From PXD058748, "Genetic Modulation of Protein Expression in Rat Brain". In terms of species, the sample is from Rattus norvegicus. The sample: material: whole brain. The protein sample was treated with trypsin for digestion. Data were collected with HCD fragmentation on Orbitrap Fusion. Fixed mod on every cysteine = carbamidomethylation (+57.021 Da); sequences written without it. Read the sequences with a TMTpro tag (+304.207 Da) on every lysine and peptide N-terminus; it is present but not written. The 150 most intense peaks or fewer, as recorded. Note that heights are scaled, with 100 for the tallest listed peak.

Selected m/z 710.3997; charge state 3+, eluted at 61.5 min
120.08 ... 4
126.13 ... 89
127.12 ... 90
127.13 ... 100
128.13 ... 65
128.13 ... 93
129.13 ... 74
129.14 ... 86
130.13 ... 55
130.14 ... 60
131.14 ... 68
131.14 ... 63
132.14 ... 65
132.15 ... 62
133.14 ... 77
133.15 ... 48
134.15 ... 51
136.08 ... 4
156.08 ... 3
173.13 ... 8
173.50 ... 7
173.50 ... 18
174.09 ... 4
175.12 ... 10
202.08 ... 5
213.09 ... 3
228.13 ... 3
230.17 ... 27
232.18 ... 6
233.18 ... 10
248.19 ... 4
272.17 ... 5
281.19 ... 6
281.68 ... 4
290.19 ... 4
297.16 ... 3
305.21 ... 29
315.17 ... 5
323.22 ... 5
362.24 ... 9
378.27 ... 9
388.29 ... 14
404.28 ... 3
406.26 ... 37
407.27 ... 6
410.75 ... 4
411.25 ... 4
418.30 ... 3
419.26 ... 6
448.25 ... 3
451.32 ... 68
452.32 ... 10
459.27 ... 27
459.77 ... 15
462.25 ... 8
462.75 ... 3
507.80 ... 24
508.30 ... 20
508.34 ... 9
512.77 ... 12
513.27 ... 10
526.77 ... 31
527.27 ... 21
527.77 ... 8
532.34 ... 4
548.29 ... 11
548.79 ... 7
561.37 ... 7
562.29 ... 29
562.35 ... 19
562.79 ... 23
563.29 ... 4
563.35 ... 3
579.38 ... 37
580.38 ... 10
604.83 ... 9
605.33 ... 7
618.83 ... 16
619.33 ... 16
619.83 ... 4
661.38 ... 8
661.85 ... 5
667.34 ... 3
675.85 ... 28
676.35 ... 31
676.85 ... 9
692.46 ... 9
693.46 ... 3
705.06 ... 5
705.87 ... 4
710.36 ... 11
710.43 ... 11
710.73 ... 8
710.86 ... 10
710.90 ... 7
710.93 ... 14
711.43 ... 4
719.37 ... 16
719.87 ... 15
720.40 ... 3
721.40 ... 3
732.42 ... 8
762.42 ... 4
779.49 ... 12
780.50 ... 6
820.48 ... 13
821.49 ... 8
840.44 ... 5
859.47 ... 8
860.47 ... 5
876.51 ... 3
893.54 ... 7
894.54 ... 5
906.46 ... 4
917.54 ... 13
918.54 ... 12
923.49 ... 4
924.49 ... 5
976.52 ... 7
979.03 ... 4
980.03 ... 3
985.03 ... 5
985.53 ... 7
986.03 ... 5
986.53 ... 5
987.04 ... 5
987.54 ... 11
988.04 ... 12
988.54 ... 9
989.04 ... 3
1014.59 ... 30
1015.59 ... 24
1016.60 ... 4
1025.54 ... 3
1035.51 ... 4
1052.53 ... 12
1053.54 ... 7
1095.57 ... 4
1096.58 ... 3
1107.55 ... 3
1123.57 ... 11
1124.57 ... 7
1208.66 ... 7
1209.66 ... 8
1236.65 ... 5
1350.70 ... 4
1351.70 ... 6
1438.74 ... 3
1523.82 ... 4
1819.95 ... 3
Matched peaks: y1 +K = 451.32, y2 +Q = 579.38, y2(2+) = 290.19, y3 +L = 692.46, y4 +S = 779.49, y5 +N = 893.54, b5 = 923.49, b5(2+) = 462.25, b6 +E = 1052.53, b6(2+) = 526.77, b7 +A = 1123.57, b7(2+) = 562.29, b8 +L = 1236.65, b8(2+) = 618.83, b9 +N = 1350.70, b9(2+) = 675.85, b10(2+) +S = 719.37, y2-18 = 561.37, y2-17(2+) = 281.68, y5-17 = 876.51, b3-17 = 720.40, b5-17 = 906.46, b6-17 = 1035.51, b9-17(2+) = 667.34, a7 = 1095.57, a8 = 1208.66, int LNS-18 = 297.16, int LNS = 315.17, immonium F = 120.08, intact tag = 305.21, tag reporter = 126.13, tag reporter = 127.12, tag reporter = 127.13, tag reporter = 128.13, tag reporter = 128.13, tag reporter = 129.13, tag reporter = 129.14, tag reporter = 130.13, tag reporter = 130.14, tag reporter = 131.14, tag reporter = 131.14, tag reporter = 132.14, tag reporter = 132.15, tag reporter = 133.14, tag reporter = 133.15, tag reporter = 134.15, y1 iso1 = 452.32, b5(2+) iso1 = 462.75, b6(2+) iso1 = 527.27, b6(2+) iso2 = 527.77, b7(2+) iso1 = 562.79, b7(2+) iso2 = 563.29, y2 iso1 = 580.38, b8(2+) iso1 = 619.33, b8(2+) iso2 = 619.83, b9(2+) iso1 = 676.35, b9(2+) iso2 = 676.85, y3 iso1 = 693.46, b10(2+) iso1 = 719.87, y4 iso1 = 780.50, y5 iso1 = 894.54, b5 iso1 = 924.49, b6 iso1 = 1053.54, a7 iso1 = 1096.58, b7 iso1 = 1124.57, a8 iso1 = 1209.66, b9 iso1 = 1351.70
Candidate: REFGEEALNSLQK [0.99]
Chemical formula: C81[13C]14H155N21[15N]4O29; Monoisotopic mass: 2128.1774 Da; Error: -0.0 ppm; Share of listed intensity explained: 70%; Backbone bonds with an ion: 8 of 12; Measured neutral mass: 2128.177 Da